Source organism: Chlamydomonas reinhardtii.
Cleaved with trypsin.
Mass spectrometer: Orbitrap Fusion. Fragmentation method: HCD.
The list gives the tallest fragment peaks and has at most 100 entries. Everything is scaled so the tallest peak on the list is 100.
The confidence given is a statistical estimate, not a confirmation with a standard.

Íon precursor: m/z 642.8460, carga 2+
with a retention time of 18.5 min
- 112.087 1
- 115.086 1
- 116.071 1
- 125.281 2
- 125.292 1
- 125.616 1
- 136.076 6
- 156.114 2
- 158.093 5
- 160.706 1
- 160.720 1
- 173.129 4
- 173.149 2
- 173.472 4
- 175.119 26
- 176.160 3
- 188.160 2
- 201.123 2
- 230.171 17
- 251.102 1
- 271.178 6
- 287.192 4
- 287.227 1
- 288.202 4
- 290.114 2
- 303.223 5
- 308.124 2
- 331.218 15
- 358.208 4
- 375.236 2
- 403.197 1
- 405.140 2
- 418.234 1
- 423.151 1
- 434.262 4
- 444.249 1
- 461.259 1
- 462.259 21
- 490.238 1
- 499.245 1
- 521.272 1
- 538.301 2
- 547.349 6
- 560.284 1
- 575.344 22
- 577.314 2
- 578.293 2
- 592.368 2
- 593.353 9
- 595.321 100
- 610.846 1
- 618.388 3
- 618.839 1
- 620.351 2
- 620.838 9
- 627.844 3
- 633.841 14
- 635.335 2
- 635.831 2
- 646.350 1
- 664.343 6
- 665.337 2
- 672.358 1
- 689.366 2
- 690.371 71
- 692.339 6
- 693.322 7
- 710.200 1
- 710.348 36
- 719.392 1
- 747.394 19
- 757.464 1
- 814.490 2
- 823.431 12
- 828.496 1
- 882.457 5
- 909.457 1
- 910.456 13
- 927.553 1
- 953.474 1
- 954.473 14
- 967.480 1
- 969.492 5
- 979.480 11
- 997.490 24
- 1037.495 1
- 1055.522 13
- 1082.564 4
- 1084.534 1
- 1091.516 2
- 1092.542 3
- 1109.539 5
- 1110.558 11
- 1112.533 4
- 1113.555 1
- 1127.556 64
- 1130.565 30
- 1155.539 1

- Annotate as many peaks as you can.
  imm. R-NH3 112.087; imm. Y 136.076; y1-NH3 158.093; int SI-CO 173.129; y1 175.119; int SI 201.123; cleaved tag 230.171; int YS 251.102; y2-NH3 271.178; y2 288.202; int GYS-H2O 290.114; a1 303.223; int GYS 308.124; b1 331.218; y3-NH3 358.208; y3 375.236; int N(deam)GYS 423.151; a2 434.262; b2-H2O 444.249; b2 462.259; y4-NH3 521.272; y4 538.301; a3 547.349; b3 575.344; y5-H2O 577.314; y5-NH3 578.293; y5 595.321; p-H2O²⁺ 633.841; b4-H2O 672.358; b4 690.371; y6-H2O 692.339; y6-NH3 693.322; y6 710.348; a5 719.392; b5 747.394; y7 823.431; a6 882.457; b6 910.456; y8 954.473; a7 969.492; b7-H2O 979.480; b7 997.490

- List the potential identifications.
  (tmt)-TMIN(deam)GYSIR (very high)